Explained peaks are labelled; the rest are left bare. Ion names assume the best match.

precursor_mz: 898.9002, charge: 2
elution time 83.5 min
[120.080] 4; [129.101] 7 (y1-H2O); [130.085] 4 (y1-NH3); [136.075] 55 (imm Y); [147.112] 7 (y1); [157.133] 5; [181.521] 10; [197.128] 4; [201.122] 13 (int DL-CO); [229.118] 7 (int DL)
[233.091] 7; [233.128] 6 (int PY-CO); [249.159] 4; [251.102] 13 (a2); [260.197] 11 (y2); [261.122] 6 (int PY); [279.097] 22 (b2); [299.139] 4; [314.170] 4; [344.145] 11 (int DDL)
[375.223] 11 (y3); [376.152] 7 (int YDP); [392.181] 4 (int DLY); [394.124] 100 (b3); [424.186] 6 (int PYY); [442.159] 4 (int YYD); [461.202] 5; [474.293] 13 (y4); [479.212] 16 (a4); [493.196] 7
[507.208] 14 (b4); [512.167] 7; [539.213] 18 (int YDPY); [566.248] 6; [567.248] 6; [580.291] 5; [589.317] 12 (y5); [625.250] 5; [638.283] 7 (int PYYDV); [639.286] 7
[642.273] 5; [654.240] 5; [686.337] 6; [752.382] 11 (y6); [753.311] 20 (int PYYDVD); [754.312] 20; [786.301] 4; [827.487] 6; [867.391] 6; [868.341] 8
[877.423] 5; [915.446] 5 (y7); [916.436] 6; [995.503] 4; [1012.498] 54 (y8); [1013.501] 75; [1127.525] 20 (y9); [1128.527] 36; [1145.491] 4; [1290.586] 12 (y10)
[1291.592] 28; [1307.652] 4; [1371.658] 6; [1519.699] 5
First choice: YDDLYDPYYDVDIK (confident, 99%)
Chemical formula: C84H113N15O29
Error: +1.7 ppm
Source protein: Cytochrome b-c1 complex subunit 7 (KIW84_060807, A0A9D4W0N2)
Organism: Pisum sativum
Order taken from the database: Y1-D2

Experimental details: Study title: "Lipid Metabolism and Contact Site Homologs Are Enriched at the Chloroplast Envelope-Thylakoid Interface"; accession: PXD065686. Sample: Lathyrus oleraceus. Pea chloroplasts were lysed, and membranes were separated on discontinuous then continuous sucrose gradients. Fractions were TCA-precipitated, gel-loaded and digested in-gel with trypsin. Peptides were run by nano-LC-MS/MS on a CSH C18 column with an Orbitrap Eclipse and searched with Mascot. The sample: material: chloroplast membrane fraction; extract: sucrose gradient membrane fraction, in-gel tryptic digest. For digestion, trypsin was used. MS instrument: Orbitrap Eclipse.